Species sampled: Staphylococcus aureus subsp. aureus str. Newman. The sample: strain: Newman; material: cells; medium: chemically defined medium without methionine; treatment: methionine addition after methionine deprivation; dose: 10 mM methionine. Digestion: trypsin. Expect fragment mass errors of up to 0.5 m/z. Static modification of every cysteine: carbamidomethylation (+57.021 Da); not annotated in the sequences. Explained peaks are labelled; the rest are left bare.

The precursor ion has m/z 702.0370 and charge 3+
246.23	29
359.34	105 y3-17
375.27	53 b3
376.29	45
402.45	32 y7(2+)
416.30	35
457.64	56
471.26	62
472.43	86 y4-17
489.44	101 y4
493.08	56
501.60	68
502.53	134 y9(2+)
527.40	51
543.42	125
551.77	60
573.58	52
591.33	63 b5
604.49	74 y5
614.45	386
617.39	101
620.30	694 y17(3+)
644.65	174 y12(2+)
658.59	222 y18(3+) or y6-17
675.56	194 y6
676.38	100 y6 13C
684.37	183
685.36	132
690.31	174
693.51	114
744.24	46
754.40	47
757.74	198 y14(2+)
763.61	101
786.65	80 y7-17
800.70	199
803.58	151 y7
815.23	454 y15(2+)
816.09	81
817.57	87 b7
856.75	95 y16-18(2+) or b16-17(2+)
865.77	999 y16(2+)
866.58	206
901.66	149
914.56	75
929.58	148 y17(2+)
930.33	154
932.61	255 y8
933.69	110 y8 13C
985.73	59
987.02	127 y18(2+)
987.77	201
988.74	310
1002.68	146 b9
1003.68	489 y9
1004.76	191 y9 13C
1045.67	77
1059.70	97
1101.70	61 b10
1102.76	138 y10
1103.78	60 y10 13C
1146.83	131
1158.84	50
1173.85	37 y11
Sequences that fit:
1) MN(deam)KTDLINAVAEQADLTKK [0.90]
2) MNKTDLIN(deam)AVAEQADLTKK [0.05]
The doubt is over which residue is modified.
Modified residues: deamidation on N2
Bonds covered: 14 of 18
From protein: DNA-binding protein HU (hup, Q99U17)
Residues: 1-19
Stretches of unproven order: L16-K19